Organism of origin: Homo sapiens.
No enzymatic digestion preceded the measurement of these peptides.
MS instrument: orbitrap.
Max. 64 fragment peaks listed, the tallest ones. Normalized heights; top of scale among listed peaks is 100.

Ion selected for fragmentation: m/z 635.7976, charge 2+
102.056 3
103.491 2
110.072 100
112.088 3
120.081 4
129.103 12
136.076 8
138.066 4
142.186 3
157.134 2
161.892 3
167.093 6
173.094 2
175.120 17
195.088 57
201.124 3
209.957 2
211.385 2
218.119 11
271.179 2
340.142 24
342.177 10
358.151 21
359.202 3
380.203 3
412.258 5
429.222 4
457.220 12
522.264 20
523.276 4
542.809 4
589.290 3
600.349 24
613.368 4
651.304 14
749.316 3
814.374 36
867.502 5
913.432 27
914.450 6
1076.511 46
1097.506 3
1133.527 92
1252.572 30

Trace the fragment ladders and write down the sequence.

The 2+ precursor ion, m/z 635.7976, has neutral mass 1269.581 Da.

y series, C-terminal end first, starting from the mass of water plus a proton (19.018):
y1 175.120: +156.102 = R
y3 359.202: +184.082 = a gap that could be P + S
y4 522.264: +163.062 = Y
y5 651.304: +129.040 = E
y6 814.374: +163.070 = Y
y7 913.432: +99.058 = V
y8 1076.511: +163.079 = Y
y9 1133.527: +57.016 = G
Step from the last y ion to MH+: 137.06 = H

Reading from the N-terminal end, the b series starts at a proton (1.007):
b2 195.088: +194.081 = a gap that could be G + H
b3 358.151: +163.063 = Y
b4 457.220: +99.069 = V
b6 749.316: +292.096 = a gap that could be E + Y

Sequence with mass gaps: HGYVYEY<gap 184.082>R.

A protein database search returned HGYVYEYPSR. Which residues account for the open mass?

Gap 184.082 -> PS (184.085)
The whole peptide comes to 1269.578 Da, against 1269.581 measured.

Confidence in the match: confident
Assigned peaks:
m/z 175.120: y1
m/z 359.202: y3
m/z 522.264: y4
m/z 651.304: y5
m/z 814.374: y6
m/z 913.432: y7
m/z 1076.511: y8
m/z 1133.527: y9
m/z 195.088: b2
m/z 358.151: b3
m/z 457.220: b4
m/z 749.316: b6
m/z 342.177: y3-NH3
m/z 340.142: b3-H2O
m/z 167.093: a2
m/z 429.222: a4
m/z 102.056: imm E
m/z 110.072: imm H
m/z 112.088: imm R-NH3
m/z 136.076: imm Y